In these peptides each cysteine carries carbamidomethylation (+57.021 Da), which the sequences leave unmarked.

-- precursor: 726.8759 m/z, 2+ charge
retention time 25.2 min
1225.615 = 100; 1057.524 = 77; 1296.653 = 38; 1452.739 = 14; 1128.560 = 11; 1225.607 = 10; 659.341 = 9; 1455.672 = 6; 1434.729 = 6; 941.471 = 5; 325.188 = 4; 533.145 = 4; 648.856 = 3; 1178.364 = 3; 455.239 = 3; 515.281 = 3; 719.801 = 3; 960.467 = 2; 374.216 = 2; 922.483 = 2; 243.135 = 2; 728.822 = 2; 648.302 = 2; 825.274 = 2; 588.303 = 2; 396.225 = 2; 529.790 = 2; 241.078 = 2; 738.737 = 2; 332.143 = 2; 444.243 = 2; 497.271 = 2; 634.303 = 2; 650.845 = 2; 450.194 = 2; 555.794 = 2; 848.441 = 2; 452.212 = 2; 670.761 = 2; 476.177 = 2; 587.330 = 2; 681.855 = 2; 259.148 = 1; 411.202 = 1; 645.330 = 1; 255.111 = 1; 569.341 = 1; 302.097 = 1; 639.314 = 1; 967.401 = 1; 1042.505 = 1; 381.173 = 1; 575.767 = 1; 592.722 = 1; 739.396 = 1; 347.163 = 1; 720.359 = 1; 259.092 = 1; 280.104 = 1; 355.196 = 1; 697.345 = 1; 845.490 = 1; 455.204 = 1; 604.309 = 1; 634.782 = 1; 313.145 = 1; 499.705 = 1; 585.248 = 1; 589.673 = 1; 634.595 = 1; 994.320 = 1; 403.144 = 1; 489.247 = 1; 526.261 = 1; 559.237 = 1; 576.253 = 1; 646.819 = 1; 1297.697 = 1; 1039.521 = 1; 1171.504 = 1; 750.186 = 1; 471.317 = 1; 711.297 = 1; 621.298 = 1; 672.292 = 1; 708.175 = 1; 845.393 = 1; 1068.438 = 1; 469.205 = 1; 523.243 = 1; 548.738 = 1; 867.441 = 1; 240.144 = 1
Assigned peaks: y4 (374.216) | y5 (489.247) | y6 (588.303) | y7 (659.341) | y10 (960.467) | y11 (1057.524) | y12 (1128.560) | y13 (1225.615) | y14 (1296.653) | b4 (325.188) | b5 (396.225) | y11-H2O (1039.521) | y13-H2O^2 (604.309) | parent (1452.739) | internal-PAPD (381.173)
Best match: GVAPAPDSVAVDAGAR
Confidence in the match: confident, 99%
Elemental formula: C61H101N19O22
Explained intensity: 65%
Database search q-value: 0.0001
From protein: TIGR02301 family protein (CCNA_03486, A0A0H3CF25)
Neutral mass: 1451.737 Da
Stretches of unproven order: G1-V2, D7-V9, A13-R16

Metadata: The biological source of the sample is Caulobacter vibrioides NA1000. The sample: strain: NA1000; medium: PYE. The digestion used trypsin. Spectra from timsTOF Pro.